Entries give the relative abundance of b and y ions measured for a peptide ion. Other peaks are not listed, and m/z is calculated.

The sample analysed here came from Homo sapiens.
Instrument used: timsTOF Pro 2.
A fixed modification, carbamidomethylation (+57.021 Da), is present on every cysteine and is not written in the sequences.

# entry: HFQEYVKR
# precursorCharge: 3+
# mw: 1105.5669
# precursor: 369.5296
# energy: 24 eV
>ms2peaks
m/z: 285.135 Int.: 94 = b2
m/z: 303.214 Int.: 100 = y2
m/z: 402.282 Int.: 59 = y3
m/z: 411.727 Int.: 15 = y6++
m/z: 413.193 Int.: 32 = b3
m/z: 466.735 Int.: 51 = b7++
m/z: 542.236 Int.: 68 = b4
m/z: 565.346 Int.: 31 = y4
m/z: 694.388 Int.: 57 = y5

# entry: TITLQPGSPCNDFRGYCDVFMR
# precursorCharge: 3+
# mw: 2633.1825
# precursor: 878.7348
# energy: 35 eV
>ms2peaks
m/z: 316.187 Int.: 21 = b3
m/z: 429.271 Int.: 24 = b4
m/z: 552.296 Int.: 24 = y4
m/z: 557.329 Int.: 52 = b5
m/z: 675.808 Int.: 49 = y10++
m/z: 870.358 Int.: 25 = y13++
m/z: 962.400 Int.: 11 = y15++
m/z: 1039.438 Int.: 100 = y17++
m/z: 1041.954 Int.: 10 = b18++
m/z: 1103.467 Int.: 45 = y18++
m/z: 1160.009 Int.: 36 = y19++
m/z: 1210.533 Int.: 72 = y20++

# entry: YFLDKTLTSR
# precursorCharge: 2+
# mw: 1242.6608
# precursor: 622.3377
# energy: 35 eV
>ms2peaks
m/z: 262.151 Int.: 8 = y2
m/z: 311.139 Int.: 18 = b2
m/z: 363.199 Int.: 30 = y3
m/z: 424.223 Int.: 26 = b3
m/z: 476.283 Int.: 34 = y4
m/z: 577.330 Int.: 50 = y5
m/z: 667.345 Int.: 7 = b5
m/z: 705.425 Int.: 100 = y6
m/z: 820.452 Int.: 60 = y7
m/z: 933.536 Int.: 48 = y8
m/z: 1080.605 Int.: 23 = y9

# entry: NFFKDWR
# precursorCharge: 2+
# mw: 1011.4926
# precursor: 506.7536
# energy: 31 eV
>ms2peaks
m/z: 262.119 Int.: 46 = b2
m/z: 361.198 Int.: 100 = y2
m/z: 409.187 Int.: 36 = b3
m/z: 476.225 Int.: 40 = y3
m/z: 604.320 Int.: 56 = y4
m/z: 652.309 Int.: 35 = b5
m/z: 751.389 Int.: 24 = y5
m/z: 898.457 Int.: 15 = y6

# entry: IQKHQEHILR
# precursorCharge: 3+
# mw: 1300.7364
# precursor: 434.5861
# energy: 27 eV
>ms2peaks
m/z: 269.677 Int.: 29 = y4++
m/z: 288.203 Int.: 35 = y2
m/z: 401.287 Int.: 26 = y3
m/z: 451.236 Int.: 37 = b7++
m/z: 466.757 Int.: 100 = y7++
m/z: 507.304 Int.: 17 = b4
m/z: 507.778 Int.: 6 = b8++
m/z: 530.804 Int.: 18 = y8++
m/z: 538.346 Int.: 38 = y4
m/z: 564.320 Int.: 5 = b9++
m/z: 667.389 Int.: 36 = y5
m/z: 795.447 Int.: 39 = y6
m/z: 932.506 Int.: 24 = y7
m/z: 1060.601 Int.: 12 = y8

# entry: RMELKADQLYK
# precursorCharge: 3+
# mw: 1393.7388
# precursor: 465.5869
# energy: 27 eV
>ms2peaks
m/z: 310.176 Int.: 20 = y2
m/z: 365.207 Int.: 52 = b6++
m/z: 417.191 Int.: 100 = b3
m/z: 422.721 Int.: 16 = b7++
m/z: 423.260 Int.: 8 = y3
m/z: 433.243 Int.: 43 = y7++
m/z: 486.750 Int.: 35 = b8++
m/z: 489.785 Int.: 41 = y8++
m/z: 530.276 Int.: 66 = b4
m/z: 543.292 Int.: 16 = b9++
m/z: 551.319 Int.: 17 = y4
m/z: 658.370 Int.: 8 = b5
m/z: 666.346 Int.: 9 = y5
m/z: 729.408 Int.: 8 = b6
m/z: 737.383 Int.: 9 = y6
m/z: 844.435 Int.: 19 = b7
m/z: 978.562 Int.: 9 = y8
m/z: 1085.577 Int.: 18 = b9